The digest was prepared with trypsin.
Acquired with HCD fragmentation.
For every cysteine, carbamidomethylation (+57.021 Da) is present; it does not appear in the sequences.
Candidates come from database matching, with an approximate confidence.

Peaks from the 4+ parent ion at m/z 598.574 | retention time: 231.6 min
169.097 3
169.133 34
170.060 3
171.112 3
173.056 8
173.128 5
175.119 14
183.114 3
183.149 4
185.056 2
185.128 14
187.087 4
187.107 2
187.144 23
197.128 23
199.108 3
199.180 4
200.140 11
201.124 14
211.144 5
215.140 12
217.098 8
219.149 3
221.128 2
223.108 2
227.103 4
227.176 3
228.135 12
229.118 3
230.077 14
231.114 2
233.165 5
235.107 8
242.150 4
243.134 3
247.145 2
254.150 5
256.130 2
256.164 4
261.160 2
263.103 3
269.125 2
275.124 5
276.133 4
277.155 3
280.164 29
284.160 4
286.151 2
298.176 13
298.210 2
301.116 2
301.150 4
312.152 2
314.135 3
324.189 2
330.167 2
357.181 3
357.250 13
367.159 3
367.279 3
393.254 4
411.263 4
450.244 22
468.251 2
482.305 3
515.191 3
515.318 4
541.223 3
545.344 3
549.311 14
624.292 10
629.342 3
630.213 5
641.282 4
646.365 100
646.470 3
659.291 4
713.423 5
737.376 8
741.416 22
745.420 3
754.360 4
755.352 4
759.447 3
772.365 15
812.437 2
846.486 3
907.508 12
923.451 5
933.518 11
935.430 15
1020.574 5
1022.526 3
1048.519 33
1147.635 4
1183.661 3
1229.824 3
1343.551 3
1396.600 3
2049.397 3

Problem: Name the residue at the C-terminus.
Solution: Arginine, R.

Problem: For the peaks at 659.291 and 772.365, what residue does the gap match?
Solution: Subtraction gives 113.074, which matches the residue mass of leucine or isoleucine (L/I) (113.084).

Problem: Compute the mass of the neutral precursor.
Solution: A neutral mass of 2390.267 Da follows from (m/z − 1.00728) × 4.

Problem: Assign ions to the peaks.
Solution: 175.12 = y1 +R; 450.24 = y3 +FQ; 549.31 = y4 +V; 646.37 = y5 +P; 759.45 = y6 +I; 846.49 = y7 +S; 933.52 = y8 +S; 1147.64 = y10 +TL; 275.12 = b2 +HH; 659.29 = b6; 772.37 = b7 +L; 935.43 = b8 +Y; 1048.52 = b9 +L; 286.15 = y2-NH3; 629.34 = y5-NH3; 314.14 = b3-H2O; 541.22 = b5-NH3; 641.28 = b6-H2O; 754.36 = b7-H2O; 755.35 = b7-NH3; 280.16 = int PVT-H2O; 298.18 = int PVT

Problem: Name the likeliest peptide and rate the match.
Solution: HHGPQ[+0.9840]TLYLPVTLSSIPVFQR
Certainty: 0.99

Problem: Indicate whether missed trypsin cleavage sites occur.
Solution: It has none.

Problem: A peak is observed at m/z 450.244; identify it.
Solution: The annotation at m/z 450.244 is y3, which stands for the last 3 residues (FQR), charge 1+.

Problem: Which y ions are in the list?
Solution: y1, y3, y4, y5, y6, y7, y8 and y10.

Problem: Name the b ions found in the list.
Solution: b2, b6, b7, b8 and b9.